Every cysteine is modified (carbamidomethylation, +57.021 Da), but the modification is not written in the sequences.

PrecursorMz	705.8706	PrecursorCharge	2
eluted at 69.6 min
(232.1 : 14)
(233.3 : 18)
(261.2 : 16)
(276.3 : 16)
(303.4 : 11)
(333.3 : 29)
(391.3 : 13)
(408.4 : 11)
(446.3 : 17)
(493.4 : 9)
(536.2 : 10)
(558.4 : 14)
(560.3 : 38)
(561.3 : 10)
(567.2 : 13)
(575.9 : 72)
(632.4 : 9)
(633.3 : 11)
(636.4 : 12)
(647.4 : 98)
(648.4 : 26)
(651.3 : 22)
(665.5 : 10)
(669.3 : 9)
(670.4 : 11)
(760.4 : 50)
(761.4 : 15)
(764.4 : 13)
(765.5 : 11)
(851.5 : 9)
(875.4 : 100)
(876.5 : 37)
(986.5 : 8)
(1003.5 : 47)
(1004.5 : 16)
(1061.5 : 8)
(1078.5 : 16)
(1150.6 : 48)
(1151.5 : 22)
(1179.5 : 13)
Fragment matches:
232.1 y2
233.3 a2
261.2 b2
333.3 y3
446.3 y4
493.4 y9-H2O++
536.2 b4
560.3 y5
561.3 y5 iso1
575.9 y10++
632.4 y11++
633.3 b5-H2O
647.4 y6
648.4 y6 iso1
651.3 b5
760.4 y7
761.4 y7 iso1
764.4 b6
851.5 b7
875.4 y8
876.5 y8 iso1
986.5 y9-NH3
1003.5 y9
1004.5 y9 iso1
1061.5 b9-NH3
1078.5 b9
1150.6 y10
1151.5 y10 iso1
1179.5 b10
Ranked matches:
- FLFQDLSNLTGR	almost certain, 99%
PTMs: none | Molecular formula: C64H99N17O19 | Calculated mass: 1409.7303 Da | Precursor mass error: -2.6 ppm | Explained intensity: 86% | Bond coverage: 10 of 11 | Precursor neutral mass: 1409.727 Da | Order taken from the database: G11-R12

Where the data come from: Source species: Pseudomonas putida KT2440. Conditions of this sample: strain: KT2440; material: soluble cell lysate, Ni-Sepharose eluate; treatment: His6-PhaF bait pull-down; medium: M63 nitrogen-limited minimal medium with 15 mM sodium octanoate; time: 24 hours; extract: Ni-Sepharose affinity elution. Proteins were proteolysed with trypsin. Tandem mass spectra were obtained on LTQ Orbitrap Velos by means of CID fragmentation. Fragment m/z values are accurate only to about 0.5.